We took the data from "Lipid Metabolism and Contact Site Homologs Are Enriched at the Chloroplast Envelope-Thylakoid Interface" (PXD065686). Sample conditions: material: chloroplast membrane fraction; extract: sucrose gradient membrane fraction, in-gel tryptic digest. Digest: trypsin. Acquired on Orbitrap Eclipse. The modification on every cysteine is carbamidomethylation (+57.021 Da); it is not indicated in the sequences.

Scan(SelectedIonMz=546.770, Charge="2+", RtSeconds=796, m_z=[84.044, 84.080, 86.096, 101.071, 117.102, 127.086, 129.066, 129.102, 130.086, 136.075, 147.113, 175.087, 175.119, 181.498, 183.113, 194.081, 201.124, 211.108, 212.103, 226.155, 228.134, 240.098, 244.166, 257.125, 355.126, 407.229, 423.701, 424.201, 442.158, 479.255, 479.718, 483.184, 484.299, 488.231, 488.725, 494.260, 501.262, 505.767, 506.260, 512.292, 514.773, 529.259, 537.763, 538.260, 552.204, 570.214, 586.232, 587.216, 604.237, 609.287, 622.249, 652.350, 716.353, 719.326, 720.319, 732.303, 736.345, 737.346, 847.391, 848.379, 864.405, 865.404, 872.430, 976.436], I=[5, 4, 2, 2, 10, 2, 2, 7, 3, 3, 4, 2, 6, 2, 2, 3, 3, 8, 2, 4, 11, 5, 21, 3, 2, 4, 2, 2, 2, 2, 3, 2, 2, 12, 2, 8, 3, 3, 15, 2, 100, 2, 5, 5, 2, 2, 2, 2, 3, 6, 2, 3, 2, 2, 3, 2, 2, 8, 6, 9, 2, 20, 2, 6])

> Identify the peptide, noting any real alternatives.
VQQQDSYPK
Conf.: near certain, 99%

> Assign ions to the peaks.
| m/z | ion |
|---|---|
| 84.044 | immonium Q-NH3 |
| 84.080 | immonium K-NH3 |
| 101.071 | immonium Q |
| 129.102 | y1-H2O |
| 130.086 | y1-NH3 |
| 136.075 | immonium Y |
| 147.113 | y1 |
| 211.108 | b2-NH3 |
| 226.155 | y2-H2O |
| 228.134 | b2 |
| 244.166 | y2 |
| 407.229 | y3 |
| 424.201 | y7-H2O 2+ |
| 488.231 | y8-H2O 2+ |
| 488.725 | y8-NH3 2+ |
| 494.260 | y4 |
| 537.763 | precursor-H2O 2+ |
| 538.260 | precursor-NH3 2+ |
| 609.287 | y5 |
| 720.319 | y6-NH3 |
| 737.346 | y6 |
| 847.391 | y7-H2O |
| 848.379 | y7-NH3 |
| 865.404 | y7 |
| 976.436 | y8-NH3 |